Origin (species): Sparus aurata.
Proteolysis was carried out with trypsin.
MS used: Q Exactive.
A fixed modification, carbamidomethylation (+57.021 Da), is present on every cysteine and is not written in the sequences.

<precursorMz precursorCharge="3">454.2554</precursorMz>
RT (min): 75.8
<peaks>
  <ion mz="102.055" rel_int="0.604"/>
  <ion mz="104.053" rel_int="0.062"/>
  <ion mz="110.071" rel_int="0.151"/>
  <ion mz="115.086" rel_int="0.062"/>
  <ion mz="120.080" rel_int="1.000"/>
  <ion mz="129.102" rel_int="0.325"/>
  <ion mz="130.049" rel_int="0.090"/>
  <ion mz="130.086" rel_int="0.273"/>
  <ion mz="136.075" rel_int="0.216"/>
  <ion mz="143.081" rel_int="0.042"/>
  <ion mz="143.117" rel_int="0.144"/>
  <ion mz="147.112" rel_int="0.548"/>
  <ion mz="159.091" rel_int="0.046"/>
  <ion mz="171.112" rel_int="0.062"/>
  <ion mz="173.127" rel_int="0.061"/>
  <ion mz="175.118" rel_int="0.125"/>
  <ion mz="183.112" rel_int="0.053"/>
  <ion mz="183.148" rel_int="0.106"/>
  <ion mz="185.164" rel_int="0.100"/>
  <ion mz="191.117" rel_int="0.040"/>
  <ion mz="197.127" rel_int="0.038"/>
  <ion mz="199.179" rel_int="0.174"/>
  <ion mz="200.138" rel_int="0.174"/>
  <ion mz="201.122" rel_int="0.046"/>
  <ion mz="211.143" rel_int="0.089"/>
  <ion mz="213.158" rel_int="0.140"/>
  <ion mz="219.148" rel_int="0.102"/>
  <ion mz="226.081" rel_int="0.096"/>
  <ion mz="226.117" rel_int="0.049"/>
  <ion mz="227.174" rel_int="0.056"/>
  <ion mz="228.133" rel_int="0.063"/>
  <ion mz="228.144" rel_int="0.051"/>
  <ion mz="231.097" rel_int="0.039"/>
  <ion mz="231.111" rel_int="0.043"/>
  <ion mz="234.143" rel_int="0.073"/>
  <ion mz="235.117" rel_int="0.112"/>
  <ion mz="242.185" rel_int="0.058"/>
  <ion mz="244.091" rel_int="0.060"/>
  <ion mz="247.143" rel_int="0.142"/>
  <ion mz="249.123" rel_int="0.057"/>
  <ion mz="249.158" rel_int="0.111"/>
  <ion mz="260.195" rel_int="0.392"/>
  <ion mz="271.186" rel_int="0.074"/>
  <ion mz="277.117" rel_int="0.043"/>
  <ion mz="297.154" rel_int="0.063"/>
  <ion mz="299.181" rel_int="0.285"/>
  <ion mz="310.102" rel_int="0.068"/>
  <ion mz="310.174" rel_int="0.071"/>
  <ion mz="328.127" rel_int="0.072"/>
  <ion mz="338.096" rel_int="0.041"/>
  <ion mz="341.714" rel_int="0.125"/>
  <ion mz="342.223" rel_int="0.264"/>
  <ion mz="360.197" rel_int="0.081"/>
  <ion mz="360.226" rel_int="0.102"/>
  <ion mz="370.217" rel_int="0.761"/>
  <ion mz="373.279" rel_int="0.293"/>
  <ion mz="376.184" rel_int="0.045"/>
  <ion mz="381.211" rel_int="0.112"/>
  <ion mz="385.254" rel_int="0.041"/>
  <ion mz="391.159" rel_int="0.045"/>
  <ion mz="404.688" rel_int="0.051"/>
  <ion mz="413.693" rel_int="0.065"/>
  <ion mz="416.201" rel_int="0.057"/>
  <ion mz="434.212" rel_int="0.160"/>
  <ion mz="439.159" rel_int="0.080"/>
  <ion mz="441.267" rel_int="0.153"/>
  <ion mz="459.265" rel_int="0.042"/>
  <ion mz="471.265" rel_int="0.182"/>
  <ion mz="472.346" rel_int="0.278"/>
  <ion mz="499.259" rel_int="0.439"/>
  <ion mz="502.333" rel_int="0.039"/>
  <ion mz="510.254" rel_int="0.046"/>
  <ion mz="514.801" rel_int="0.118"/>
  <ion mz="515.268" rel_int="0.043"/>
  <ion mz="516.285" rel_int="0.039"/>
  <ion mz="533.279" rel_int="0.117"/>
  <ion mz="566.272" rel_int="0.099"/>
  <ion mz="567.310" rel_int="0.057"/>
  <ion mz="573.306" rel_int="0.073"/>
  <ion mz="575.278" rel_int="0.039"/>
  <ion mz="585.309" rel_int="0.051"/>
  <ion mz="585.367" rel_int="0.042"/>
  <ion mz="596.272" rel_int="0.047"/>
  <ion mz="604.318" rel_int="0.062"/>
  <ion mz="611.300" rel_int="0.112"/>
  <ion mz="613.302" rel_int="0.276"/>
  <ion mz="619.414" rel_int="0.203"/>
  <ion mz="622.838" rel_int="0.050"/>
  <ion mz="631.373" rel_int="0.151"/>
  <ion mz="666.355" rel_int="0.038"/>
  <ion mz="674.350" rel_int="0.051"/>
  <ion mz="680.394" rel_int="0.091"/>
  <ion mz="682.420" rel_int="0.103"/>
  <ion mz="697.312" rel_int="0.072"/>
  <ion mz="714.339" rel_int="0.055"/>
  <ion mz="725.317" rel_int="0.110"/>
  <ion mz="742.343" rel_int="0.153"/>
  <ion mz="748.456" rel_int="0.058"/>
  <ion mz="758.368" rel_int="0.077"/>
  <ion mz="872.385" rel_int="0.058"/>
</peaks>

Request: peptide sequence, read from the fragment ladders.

Taking the precursor at m/z 454.2554 with its charge of 3+, we get a neutral mass of 1359.744 Da.

y ladder from the C-terminus, baseline water + proton = 19.018:
y1 147.112: +128.094 = K
y2 260.195: +113.083 = L/I
y3 373.279: +113.084 = L/I
y4 472.346: +99.067 = V
y5 619.414: +147.068 = F
y6 748.456: +129.042 = E
Difference between MH+ and the last y ion: 612.30 = a gap (residues unknown)

b ions in order from the N-terminus, measured from a proton (1.007):
b2 228.144: +227.137 = a gap that may be A + R, or L/I + N, or Q + V (this step gives no order)
b3 299.181: +71.037 = A
b4 370.217: +71.036 = A
b5 499.259: +129.042 = E
b6 613.302: +114.043 = N
b7 742.343: +129.041 = E

Result: (227.137 Da)AAENEFVLLK, incomplete where a mass is shown. Each L may be isoleucine.

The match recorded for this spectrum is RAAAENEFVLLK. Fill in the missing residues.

Gap 227.137 -> RA (227.138)
Peptide mass: 1359.751 Da (calculated).

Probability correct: 90%
Matched peaks:
Imm-F	120.080
b4	370.217
Imm-E	102.055
y1	147.112
b5	499.259
y2	260.195
y1-H2O	129.102
y3	373.279
b3	299.181
y4	472.346
b6	613.302
y1-NH3	130.086
a4	342.223
y5	619.414
a5	471.265
int. LL-CO	199.179
b7	742.343
int. FV	247.143
int. VL	213.158
b7-NH3	725.317
int. FVL	360.226
int. FV-CO	219.148
int. VL-CO	185.164
int. EN-H2O	226.081
a3	271.186
int. AA-CO	115.086
int. EN	244.091
b8-NH3	872.385
y2-H2O	242.185
y6	748.456
y10²⁺	567.310
int. EF-CO	249.123
int. LL	227.174
a6	585.309
b2	228.144
b6-NH3	596.272
int. NEF	391.159
int. EFV	376.184
int. EF	277.117
int. AA	143.081